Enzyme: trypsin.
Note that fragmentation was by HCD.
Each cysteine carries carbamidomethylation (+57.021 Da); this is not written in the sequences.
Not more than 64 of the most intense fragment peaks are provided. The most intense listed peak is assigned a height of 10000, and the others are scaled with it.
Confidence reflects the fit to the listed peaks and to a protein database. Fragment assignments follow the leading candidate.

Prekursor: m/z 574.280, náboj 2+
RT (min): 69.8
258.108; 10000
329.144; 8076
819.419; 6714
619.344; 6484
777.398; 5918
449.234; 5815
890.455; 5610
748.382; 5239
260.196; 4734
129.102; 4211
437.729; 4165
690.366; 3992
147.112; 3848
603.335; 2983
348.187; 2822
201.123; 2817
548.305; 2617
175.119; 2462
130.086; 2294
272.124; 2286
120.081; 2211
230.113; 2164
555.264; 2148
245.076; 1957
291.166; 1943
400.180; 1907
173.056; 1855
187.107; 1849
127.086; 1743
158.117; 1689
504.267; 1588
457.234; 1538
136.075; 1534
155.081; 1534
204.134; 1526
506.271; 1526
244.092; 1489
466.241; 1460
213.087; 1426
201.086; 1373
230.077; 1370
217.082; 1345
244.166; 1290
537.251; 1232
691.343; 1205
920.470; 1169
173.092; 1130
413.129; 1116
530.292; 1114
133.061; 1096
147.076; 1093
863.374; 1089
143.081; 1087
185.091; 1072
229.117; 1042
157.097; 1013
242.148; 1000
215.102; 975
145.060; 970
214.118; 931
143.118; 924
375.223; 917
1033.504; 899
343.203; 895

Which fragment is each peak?
y1 at 147.112 | y2 at 204.134 | y3 at 291.166 | y4 at 348.187 | y5 at 449.234 | y6 at 548.305 | y7 at 619.344 | y8 at 748.382 | y9 at 819.419 | y10 at 890.455 | b2 at 258.108 | b3 at 329.144 | b4 at 400.180 | y1-H2O at 129.102 | y1-NH3 at 130.086 | y2-NH3 at 187.107 | y6-H2O at 530.292 | a2 at 230.113 | int(AA) at 143.081 | int(GS) at 145.060 | int(AE-CO) at 173.092 | int(AE) at 201.086 | int(VT) at 201.123 | int(VAA) at 242.148 | int(AAE) at 272.124

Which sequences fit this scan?
[Carbamyl]-DVAAEAVTGSGK - confident